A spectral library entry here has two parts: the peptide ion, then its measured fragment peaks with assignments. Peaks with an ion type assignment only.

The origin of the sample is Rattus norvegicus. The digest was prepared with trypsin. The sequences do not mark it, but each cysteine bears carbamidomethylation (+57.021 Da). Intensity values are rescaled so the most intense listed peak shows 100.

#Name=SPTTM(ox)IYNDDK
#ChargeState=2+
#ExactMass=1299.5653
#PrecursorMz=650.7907
  129.103(39.8) [y1-H2O]
  130.087(34.4) [y1-NH3]
  136.076(22.7) [Y immonium]
  147.113(33.5) [y1]
  157.097(100.0) [a2]
  167.082(7.2) [b2-H2O]
  171.113(14.3) [int PT-CO]
  175.108(6.3) [int TT-CO]
  181.098(10.2) [int PT-H2O]
  185.092(57.4) [b2]
  199.108(9.6) [int PT]
  203.103(6.4) [int TT]
  230.078(5.2) [int ND]
  233.133(10.1) [int M(ox)I-CO]
  244.129(7.3) [y2-H2O]
  245.114(4.8) [y2-NH3]
  249.091(15.2) [int TM(ox)]
  249.160(5.4) [int IY-CO]
  250.119(11.8) [int YN-CO]
  261.127(7.2) [int M(ox)I]
  262.140(62.3) [y2]
  268.129(19.1) [b3-H2O]
  277.155(5.6) [int IY]
  278.114(7.7) [int YN]
  286.140(13.5) [b3]
  332.128(5.8) [int TTM(ox)-H2O]
  345.104(6.5) [int NDD]
  350.138(7.4) [int TTM(ox)]
  362.174(5.2) [int TM(ox)I]
  369.178(6.3) [b4-H2O]
  377.167(17.7) [y3]
  387.188(5.1) [b4]
  393.141(8.6) [int YND]
  447.192(5.7) [int PTTM(ox)]
  474.183(8.4) [y4-NH3]
  491.210(32.0) [y4]
  508.169(9.8) [int YNDD]
  516.212(6.1) [b5-H2O]
  534.223(5.8) [b5]
  607.274(6.4) [y10²⁺]
  654.274(48.9) [y5]
  767.358(28.4) [y6]
  850.394(20.1) [y7-CH4SO]
  914.391(8.3) [y7]
  951.445(19.2) [y8-CH4SO]
  1015.441(9.4) [y8]
  1052.491(14.3) [y9-CH4SO]
  1116.486(7.0) [y9]
Probability correct: 99%

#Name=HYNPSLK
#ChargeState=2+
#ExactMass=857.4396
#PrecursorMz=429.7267
  110.071(100.0) [H immonium]
  129.102(45.0) [y1-H2O]
  130.086(40.2) [y1-NH3]
  136.075(5.4) [Y immonium]
  147.112(36.8) [y1]
  157.097(6.1) [int PS-CO]
  167.081(5.8) [int PS-H2O]
  185.091(5.4) [int PS]
  212.102(8.2) [int NP]
  260.196(5.0) [y2]
  273.134(18.9) [a2]
  278.112(4.0) [int YN]
  280.164(4.2) [int PSL-H2O]
  291.125(3.0) [b5-H2O²⁺]
  298.176(2.7) [int PSL]
  301.128(20.2) [b2]
  347.227(2.9) [y3]
  397.160(23.9) [b3-H2O]
  415.171(20.5) [b3]
  444.279(8.8) [y4]
  581.244(6.9) [b5-H2O]
  599.256(4.9) [b5]
  721.386(2.8) [y6]
Probability correct: 99%

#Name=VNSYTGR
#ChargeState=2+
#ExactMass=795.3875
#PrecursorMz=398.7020
  112.087(11.7) [R-NH3 immonium]
  136.076(46.4) [Y immonium]
  157.108(6.8) [y1-H2O]
  158.092(41.7) [y1-NH3]
  174.088(14.1) [int NS-CO]
  175.119(77.0) [y1]
  197.092(44.5) [b2-NH3]
  202.082(6.8) [int NS]
  214.119(26.8) [b2]
  215.114(16.1) [y2-NH3]
  223.108(25.2) [int SY-CO]
  232.141(24.1) [y2]
  251.103(17.2) [int SY]
  283.140(6.3) [b3-H2O]
  316.162(29.6) [y3-NH3]
  333.188(63.6) [y3]
  496.252(36.5) [y4]
  583.284(100.0) [y5]
  679.317(14.8) [y6-H2O]
  680.300(44.1) [y6-NH3]
  697.327(70.2) [y6]
Probability correct: 99%

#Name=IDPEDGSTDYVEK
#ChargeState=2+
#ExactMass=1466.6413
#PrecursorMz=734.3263
  102.055(17.2) [E immonium]
  129.102(74.5) [y1-H2O]
  130.086(52.6) [y1-NH3]
  136.076(46.1) [Y immonium]
  147.112(63.1) [y1]
  201.123(64.5) [a2]
  229.118(37.5) [b2]
  258.144(74.0) [y2-H2O]
  276.155(48.5) [y2]
  342.128(100.0) [int DPE]
  375.223(33.0) [y3]
  538.286(35.0) [y4]
  620.270(34.5) [y11²⁺]
  898.407(46.2) [y8]
  1013.441(98.7) [y9]
  1142.474(49.9) [y10]
Probability correct: 99%